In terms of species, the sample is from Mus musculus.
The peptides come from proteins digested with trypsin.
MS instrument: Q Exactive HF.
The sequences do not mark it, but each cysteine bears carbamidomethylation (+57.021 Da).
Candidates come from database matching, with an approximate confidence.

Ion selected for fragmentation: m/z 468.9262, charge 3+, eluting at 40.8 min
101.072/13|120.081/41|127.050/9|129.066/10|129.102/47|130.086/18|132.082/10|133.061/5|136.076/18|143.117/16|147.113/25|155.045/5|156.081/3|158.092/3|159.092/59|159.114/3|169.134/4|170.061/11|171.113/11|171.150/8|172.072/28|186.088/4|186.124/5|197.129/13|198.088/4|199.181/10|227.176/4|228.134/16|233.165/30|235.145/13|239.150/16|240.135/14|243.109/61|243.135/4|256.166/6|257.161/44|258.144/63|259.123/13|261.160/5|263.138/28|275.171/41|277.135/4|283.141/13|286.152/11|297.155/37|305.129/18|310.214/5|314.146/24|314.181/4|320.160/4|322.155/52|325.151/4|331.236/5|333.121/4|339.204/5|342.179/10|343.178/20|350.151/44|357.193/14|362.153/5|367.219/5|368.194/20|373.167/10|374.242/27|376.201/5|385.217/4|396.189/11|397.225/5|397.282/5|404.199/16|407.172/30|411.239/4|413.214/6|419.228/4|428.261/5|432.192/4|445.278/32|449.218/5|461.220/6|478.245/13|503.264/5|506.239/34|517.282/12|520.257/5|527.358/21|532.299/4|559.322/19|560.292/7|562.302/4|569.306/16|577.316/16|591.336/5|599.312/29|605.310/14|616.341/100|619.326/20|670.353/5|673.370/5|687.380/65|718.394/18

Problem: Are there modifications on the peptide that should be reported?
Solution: No modification to report.

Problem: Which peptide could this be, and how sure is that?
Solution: WYVVGLAGNAVQK
ID confidence: near certain, 99%

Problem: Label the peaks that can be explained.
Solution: y6+ at 616.341; y7+ at 687.380; y2-NH3+ at 258.144; AGN internal at 243.109; immonium W at 159.092; a2+ at 322.155; y1-H2O+ at 129.102; y2-H2O+ at 257.161; b2+ at 350.151; y2+ at 275.171; y4+ at 445.278; y6-NH3+ at 599.312; y3+ at 374.242; y1+ at 147.113; AGNA internal at 314.146; y5+ at 559.322; b6+ at 718.394; y1-NH3+ at 130.086; immonium Y at 136.076; a5+ at 577.316; b5+ at 605.310; immonium Q at 101.072; GNAV internal at 342.179; NAVQ internal at 413.214; VVG internal at 256.166; b3+ at 449.218; y7-NH3+ at 670.353; YVVG internal at 419.228

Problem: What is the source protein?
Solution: Neutrophil gelatinase-associated lipocalin (Lcn2, P11672), residues 51 to 63; it is shared, with other genes numbering 1.

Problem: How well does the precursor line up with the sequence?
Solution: Against the calculated m/z of 468.9260, the error is +0.5 ppm.

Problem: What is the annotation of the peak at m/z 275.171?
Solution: Assignment for m/z 275.171: y2+, i.e. the last 2 residues (QK), charge 1+.

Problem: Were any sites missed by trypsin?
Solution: No missed cleavages.